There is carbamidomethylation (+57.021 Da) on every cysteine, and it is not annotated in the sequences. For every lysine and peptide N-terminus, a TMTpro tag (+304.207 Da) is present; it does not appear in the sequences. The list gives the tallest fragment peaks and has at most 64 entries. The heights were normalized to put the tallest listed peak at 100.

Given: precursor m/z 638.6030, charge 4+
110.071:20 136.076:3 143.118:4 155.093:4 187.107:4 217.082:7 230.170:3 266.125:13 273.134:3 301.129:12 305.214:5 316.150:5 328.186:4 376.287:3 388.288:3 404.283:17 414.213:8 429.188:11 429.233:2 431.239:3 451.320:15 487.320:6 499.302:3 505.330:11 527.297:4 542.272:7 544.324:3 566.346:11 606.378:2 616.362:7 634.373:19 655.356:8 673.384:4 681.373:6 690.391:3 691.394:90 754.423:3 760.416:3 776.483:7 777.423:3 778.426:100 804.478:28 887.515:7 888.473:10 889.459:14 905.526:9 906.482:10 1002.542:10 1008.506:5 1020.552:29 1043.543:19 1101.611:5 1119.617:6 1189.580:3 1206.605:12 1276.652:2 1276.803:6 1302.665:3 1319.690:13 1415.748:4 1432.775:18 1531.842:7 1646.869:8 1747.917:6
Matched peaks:
* 110.071 = Imm-H
* 136.076 = Imm-Y
* 217.082 = internal TD
* 266.125 = internal HQ
* 273.134 = internal YH-CO
* 301.129 = internal YH
* 305.214 = tag ion
* 316.150 = internal TDV
* 328.186 = internal DVI
* 376.287 = a1
* 404.283 = b1
* 414.213 = internal LYH
* 429.188 = internal YHQ
* 429.233 = internal LTDV
* 451.320 = y1
* 487.320 = b2-H2O
* 505.330 = b2
* 527.297 = internal ILYH
* 542.272 = internal LYHQ
* 566.346 = y2
* 606.378 = a3
* 616.362 = b3-H2O
* 634.373 = b3
* 673.384 = b4-H2O
* 681.373 = y3
* 691.394 = b4
* 760.416 = y4-H2O
* 776.483 = a5
* 778.426 = y4
* 804.478 = b5
* 887.515 = b6-H2O
* 888.473 = y5-H2O
* 889.459 = y5-NH3
* 905.526 = b6
* 906.482 = y5
* 1002.542 = b7-H2O
* 1020.552 = b7
* 1043.543 = y6
* 1101.611 = b8-H2O
* 1119.617 = b8
* 1189.580 = y7-NH3
* 1206.605 = y7
* 1302.665 = y8-NH3
* 1319.690 = y8
* 1415.748 = y9-NH3
* 1432.775 = y9
* 1531.842 = y10
* 1646.869 = y11
* 1747.917 = y12
Match: VTEGLTDVILYHQPDDK
Confidence: 99%
Elemental formula: C102[13C]14H185N23[15N]4O36
Theoretical neutral mass: 2550.3827 Da
Mass error: +0.1 ppm
Bond coverage: 16 of 16
Precursor neutral mass: 2550.383 Da
Residues whose order the peaks leave open: none

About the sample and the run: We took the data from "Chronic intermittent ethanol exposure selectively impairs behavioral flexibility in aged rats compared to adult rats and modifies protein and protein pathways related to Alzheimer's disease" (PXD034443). Species of origin: Rattus norvegicus. Sample conditions: material: hippocampus; time: young adult (8 weeks old at start); tmt mix: ethanol gavage and water gavage rats; fraction: 24. Digestion was done with trypsin. MS instrument: Q Exactive HF.